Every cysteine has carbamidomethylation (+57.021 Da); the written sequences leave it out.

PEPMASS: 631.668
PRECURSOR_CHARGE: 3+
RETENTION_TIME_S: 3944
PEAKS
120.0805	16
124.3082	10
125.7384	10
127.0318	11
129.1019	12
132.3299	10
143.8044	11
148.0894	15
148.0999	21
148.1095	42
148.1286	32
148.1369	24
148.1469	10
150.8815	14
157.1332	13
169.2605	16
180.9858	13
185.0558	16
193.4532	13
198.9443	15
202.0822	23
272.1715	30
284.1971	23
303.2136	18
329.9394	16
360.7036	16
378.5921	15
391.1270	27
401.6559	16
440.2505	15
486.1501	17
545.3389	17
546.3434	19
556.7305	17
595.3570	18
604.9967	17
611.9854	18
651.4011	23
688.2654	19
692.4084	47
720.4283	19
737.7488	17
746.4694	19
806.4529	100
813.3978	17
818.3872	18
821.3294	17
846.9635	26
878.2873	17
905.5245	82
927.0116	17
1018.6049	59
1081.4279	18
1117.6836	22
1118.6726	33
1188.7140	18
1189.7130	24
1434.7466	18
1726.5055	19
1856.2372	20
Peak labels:
y6	806.45
y7	905.52
y8	1018.60
y5	692.41
internal-M(ox)DQ	391.13
y10 13C	1189.71
y11(2+)	651.40
b2	202.08
internal-LAV	284.20
y9	1117.68
b6-NH3	688.27
y2	303.21
y10	1188.71
y4	545.34
imm F	120.08
b2-NH3	185.06
y1-H2O	129.10
Rank 1: SNM(ox)DQLAVIVNFLERK
Confidence: secure, 99%
Modifications: oxidation on M3; Intensity explained: 41%; Bonds covered: 10 of 15; Residues the ladder does not order: S1-N2, M3-Q5, L13-E14, R15-K16

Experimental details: Digestion enzyme: trypsin. Instrument | Q Exactive.